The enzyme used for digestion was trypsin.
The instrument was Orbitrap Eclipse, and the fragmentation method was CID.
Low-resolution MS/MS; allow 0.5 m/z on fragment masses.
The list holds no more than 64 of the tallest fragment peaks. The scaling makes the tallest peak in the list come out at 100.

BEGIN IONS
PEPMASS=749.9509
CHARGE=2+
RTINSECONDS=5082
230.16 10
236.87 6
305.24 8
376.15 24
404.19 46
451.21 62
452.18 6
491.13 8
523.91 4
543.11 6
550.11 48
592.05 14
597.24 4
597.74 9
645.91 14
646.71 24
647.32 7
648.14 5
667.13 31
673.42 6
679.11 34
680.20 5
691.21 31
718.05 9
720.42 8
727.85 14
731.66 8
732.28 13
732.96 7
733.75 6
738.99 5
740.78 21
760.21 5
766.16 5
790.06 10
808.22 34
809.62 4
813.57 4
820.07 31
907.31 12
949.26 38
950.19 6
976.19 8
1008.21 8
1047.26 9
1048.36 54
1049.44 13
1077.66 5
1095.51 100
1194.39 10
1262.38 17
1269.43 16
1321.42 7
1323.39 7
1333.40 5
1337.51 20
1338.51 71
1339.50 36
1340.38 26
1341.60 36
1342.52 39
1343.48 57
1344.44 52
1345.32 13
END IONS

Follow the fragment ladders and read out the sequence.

Precursor neutral mass is 1497.887 Da (m/z 749.9509, charge state 2+).

y ladder (C-terminus first), start = water + proton (19.018):
y1 451.21: +432.19 = K(+304.21)
y2 550.11: +98.90 = V
y3 679.11: +129.00 = E
y4 808.22: +129.11 = E
y5 907.31: +99.09 = V
y6 1008.21: +100.90 = T
y7 1095.51: +87.30 = S
Remaining mass between the last y ion and MH+: 403.38 = V with the terminal +304.21

b-ion ladder, read starting at the N-terminus, from a single proton (1.007):
b1 404.19: +403.18 = V with the terminal +304.21
b2 491.13: +86.94 = S
b3 592.05: +100.92 = T
b4 691.21: +99.16 = V
b5 820.07: +128.86 = E
b6 949.26: +129.19 = E
b7 1048.36: +99.10 = V
Between the last b ion and the whole peptide (MH+ - H2O): 432.52 = K(+304.21)

Match = [TMTpro]-VSTVEEVK[TMTpro], mass (calc.) = 1497.890 Da.

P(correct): 0.99
Explained peaks:
  376.15 a(1)
  404.19 b(1)
  451.21 y(1)
  452.18 y(1) M+1
  491.13 b(2)
  550.11 y(2)
  592.05 b(3)
  679.11 y(3)
  680.20 y(3) M+1
  691.21 b(4)
  740.78 prec-H2O²⁺
  808.22 y(4)
  820.07 b(5)
  907.31 y(5)
  949.26 b(6)
  950.19 b(6) M+1
  1008.21 y(6)
  1048.36 b(7)
  1049.44 b(7) M+1
  1095.51 y(7)